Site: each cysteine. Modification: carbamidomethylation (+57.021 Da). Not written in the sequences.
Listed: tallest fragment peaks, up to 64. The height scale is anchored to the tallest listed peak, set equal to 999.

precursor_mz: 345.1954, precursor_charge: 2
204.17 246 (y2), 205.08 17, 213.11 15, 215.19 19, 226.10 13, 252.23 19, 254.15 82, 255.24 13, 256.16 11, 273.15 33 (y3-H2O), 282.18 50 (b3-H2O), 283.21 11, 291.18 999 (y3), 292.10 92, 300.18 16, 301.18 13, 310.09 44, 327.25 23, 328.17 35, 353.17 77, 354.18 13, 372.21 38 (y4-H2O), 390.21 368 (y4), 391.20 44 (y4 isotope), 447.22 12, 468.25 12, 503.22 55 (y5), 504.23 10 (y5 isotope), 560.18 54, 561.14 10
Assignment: EGLVSGK (confident)
Modifications: none; Molecular formula: C29H52N8O11; Theoretical neutral mass: 688.3756 Da; Precursor error: +1.0 ppm; Protein: 5-methyltetrahydropteroyltriglutamate--homocysteine methyltransferase (metE, P80877); Position in protein: 362-368; Taxon: Bacillus subtilis

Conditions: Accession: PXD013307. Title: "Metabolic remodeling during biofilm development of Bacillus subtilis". This sample is of Bacillus subtilis subsp. subtilis NCIB 3610 = ATCC 6051 = DSM 10 origin. Recorded for this sample: strain: NCIB 3610; material: pellicle biofilm cells; time: 28 h. The peptides result from digestion with trypsin. Fragmentation method: HCD. Expect fragment mass errors of up to 0.5 m/z.